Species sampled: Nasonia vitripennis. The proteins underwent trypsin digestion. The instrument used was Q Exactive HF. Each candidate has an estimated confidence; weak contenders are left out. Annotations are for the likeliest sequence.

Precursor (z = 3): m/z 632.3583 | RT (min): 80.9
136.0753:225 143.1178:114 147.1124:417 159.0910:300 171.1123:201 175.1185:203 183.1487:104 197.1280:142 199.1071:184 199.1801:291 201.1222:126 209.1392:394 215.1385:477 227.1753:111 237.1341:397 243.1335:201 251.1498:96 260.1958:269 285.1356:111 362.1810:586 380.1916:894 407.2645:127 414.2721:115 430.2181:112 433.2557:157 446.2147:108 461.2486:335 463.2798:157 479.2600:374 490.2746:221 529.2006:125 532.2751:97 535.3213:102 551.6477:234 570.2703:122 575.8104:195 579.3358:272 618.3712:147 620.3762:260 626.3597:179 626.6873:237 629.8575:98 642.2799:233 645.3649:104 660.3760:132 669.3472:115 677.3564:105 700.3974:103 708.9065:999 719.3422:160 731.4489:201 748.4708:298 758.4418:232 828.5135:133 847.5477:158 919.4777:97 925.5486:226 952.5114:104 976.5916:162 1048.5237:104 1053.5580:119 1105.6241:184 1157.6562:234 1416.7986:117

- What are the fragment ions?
  147.1124 y1 | 171.1123 int(PT-CO) | 197.1280 int(VP) | 199.1071 int(PT) | 209.1392 int(HV-CO) | 215.1385 a2 | 237.1341 int(HV) | 243.1335 b2 | 251.1498 int(LH) | 260.1958 y2 | 362.1810 b3-H2O | 380.1916 b3 | 407.2645 y3 | 461.2486 b4-H2O | 479.2600 b4 | 551.6477 y14^3+ | 620.3762 y5 | 626.3597 precursor-H2O^3+ | 626.6873 precursor-NH3^3+ | 660.3760 y11^2+ | 669.3472 int(PTLEEV) | 677.3564 b6 | 700.3974 y12-NH3^2+ | 708.9065 y12^2+ | 731.4489 y6-NH3 | 748.4708 y6 | 758.4418 y13^2+ | 919.4777 b8 | 1048.5237 b9 | 1105.6241 y9 | 1416.7986 y12

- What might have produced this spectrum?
  ELHVPTLEEVKNVFLK
P(correct): 0.99